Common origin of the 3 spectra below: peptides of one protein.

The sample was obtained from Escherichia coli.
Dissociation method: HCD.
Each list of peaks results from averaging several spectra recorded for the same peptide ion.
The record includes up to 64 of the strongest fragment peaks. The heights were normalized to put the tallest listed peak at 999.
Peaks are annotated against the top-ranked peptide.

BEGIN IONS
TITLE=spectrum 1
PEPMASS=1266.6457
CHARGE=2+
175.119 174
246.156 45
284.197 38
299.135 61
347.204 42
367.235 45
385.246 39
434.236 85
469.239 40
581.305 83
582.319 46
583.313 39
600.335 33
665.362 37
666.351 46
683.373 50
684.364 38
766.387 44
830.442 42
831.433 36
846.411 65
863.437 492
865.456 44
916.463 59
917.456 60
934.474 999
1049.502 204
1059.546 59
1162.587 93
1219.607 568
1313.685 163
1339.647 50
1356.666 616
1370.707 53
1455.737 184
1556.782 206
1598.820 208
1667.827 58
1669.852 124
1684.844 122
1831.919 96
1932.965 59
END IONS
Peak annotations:
175.12  y1
246.16  y2
347.20  y3
434.24  y4
581.31  y5
766.39  y7
863.44  y8
934.47  y9
1049.50  y10
1162.59  y11
1219.61  y12
1356.67  y13
1455.74  y14
1556.78  y15
1684.84  y16
1831.92  y17
916.46  y17++
1932.97  y18
284.20  b3
385.25  b4
600.34  b6
1313.69  b12
1370.71  b13
1598.82  b15
1669.85  b16
846.41  y8-NH3
917.46  y9-NH3
1339.65  y13-NH3
1667.83  y16-NH3
367.24  b4-H2O
582.32  b6-H2O
583.31  b6-NH3
683.37  b7-H2O
830.44  b8-H2O
831.43  b8-NH3
1059.55  b10-H2O
Top candidate: LGLTNTTFQTVHGLDAPGQFSTAR - near certain, 99%

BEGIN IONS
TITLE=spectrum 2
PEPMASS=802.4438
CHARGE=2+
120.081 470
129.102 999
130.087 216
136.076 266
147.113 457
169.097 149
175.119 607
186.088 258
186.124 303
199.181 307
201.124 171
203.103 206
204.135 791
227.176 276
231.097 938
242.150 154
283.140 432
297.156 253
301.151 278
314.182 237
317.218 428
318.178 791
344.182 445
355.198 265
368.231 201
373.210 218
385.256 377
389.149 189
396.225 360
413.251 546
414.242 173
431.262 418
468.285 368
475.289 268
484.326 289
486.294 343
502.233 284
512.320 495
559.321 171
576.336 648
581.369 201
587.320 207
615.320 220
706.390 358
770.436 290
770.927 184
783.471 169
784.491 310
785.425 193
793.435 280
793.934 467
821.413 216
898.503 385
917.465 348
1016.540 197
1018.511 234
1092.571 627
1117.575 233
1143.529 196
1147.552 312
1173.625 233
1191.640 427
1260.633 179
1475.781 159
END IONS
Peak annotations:
147.11  y1
204.14  y2
318.18  y3
431.26  y4
559.32  y5
706.39  y6
821.41  y7
1092.57  y10
1191.64  y11
1475.78  y14
186.12  b2
314.18  b3
413.25  b4
512.32  b5
783.47  b8
898.50  b9
1173.63  b11
587.32  b11++
129.10  y1-H2O
130.09  y1-NH3
301.15  y3-NH3
169.10  b2-NH3
297.16  b3-NH3
396.23  b4-NH3
385.26  a4
484.33  a5
793.44  precursor-H2O++
793.93  precursor-NH3++
186.09  GQ internal
242.15  QL internal
120.08  imm F
Top candidate: KGQVVGTIDFQLNGK - near certain, 99%

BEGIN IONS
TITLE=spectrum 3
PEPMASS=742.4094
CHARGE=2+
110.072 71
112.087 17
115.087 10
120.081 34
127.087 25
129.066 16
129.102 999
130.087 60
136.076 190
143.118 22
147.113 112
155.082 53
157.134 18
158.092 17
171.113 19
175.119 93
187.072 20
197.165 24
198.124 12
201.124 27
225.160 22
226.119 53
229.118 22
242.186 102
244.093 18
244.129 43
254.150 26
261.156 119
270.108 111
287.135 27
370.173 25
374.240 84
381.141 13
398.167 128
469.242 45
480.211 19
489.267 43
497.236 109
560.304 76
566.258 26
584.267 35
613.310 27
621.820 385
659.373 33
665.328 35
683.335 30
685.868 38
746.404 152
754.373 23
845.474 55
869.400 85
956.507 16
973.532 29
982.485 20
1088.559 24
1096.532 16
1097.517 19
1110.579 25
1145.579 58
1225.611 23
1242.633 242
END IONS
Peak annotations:
147.11  y1
261.16  y2
374.24  y3
489.27  y4
560.30  y5
659.37  y6
746.40  y7
845.47  y8
973.53  y9
1088.56  y10
1145.58  y11
1242.63  y12
621.82  y12++
685.87  y13++
242.19  b2
1110.58  b11
129.10  y1-H2O
130.09  y1-NH3
244.13  y2-NH3
956.51  y9-NH3
1225.61  y12-NH3
613.31  y12-NH3++
225.16  b2-NH3
127.09  PG-CO internal
143.12  VA-CO internal
155.08  PG internal
171.11  VA internal
187.07  AD internal
201.12  DL-CO internal
229.12  DL internal
244.09  DQ internal
270.11  PGD internal
398.17  PGDQ internal
497.24  PGDQV internal
584.27  PGDQVS internal
Top candidate: LKPGDQVSVADLNK - near certain, 99%

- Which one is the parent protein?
  D-alanyl-D-alanine carboxypeptidase DacC (dacC, P08506).

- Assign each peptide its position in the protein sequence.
  LKPGDQVSVADLNK (113-126), LGLTNTTFQTVHGLDAPGQFSTAR (162-185), KGQVVGTIDFQLNGK (347-361).

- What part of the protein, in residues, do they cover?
  Coverage 13% (53/400 residues).